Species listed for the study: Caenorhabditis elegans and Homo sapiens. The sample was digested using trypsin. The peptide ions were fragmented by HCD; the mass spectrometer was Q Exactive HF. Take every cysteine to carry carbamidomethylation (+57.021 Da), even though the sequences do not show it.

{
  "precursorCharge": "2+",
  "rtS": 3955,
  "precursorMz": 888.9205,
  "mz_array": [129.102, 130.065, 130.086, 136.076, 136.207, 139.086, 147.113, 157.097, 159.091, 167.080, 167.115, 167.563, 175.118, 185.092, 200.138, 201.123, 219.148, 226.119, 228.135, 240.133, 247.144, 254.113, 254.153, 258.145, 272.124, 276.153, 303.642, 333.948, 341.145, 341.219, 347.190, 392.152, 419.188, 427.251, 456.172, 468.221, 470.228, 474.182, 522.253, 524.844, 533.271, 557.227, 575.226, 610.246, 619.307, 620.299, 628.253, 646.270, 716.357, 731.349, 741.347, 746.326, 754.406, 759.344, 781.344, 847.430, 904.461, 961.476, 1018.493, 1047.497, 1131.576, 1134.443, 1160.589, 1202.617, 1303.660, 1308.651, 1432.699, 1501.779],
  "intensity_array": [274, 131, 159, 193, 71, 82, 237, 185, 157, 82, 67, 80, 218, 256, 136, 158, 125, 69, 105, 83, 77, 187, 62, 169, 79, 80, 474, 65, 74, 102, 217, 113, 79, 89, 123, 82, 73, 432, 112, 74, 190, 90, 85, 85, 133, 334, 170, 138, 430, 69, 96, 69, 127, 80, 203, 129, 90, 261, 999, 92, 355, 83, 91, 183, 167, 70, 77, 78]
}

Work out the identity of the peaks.
| m/z | ion |
|---|---|
| 1018.493 | y11 |
| 474.182 | b5 |
| 716.357 | y6-NH3 |
| 1131.576 | y12 |
| 620.299 | y5 |
| 129.102 | y1-H2O |
| 961.476 | y10 |
| 185.092 | b2 |
| 147.113 | y1 |
| 347.190 | y3 |
| 533.271 | y4 |
| 254.113 | b3-H2O |
| 157.097 | a2 |
| 1202.617 | y13 |
| 628.253 | b7-H2O |
| 258.145 | y2-H2O |
| 1303.660 | y14 |
| 130.086 | y1-NH3 |
| 201.123 | internal LS |
| 159.091 | imm W |
| 646.270 | b7 |
| 847.430 | y8 |
| 456.172 | b5-H2O |
| 228.135 | internal LGG |
| 741.347 | b8-H2O |
| 557.227 | b6-H2O |
| 904.461 | y9 |
| 575.226 | b6 |
| 167.080 | b2-H2O |
| 759.344 | b8 |
| 276.153 | y2 |
| 272.124 | b3 |
| 341.145 | b4-H2O |

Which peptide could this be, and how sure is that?
PSSSDTALGGGGGLSWAEK
Posterior probability: 0.99

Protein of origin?
Cyclin-dependent kinase 13 (CDK13, Q14004, Homo sapiens), residues 2 to 20.

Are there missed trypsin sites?
Zero.

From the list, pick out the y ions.
y1, y2, y3, y4, y5, y8, y9, y10, y11, y12, y13 and y14.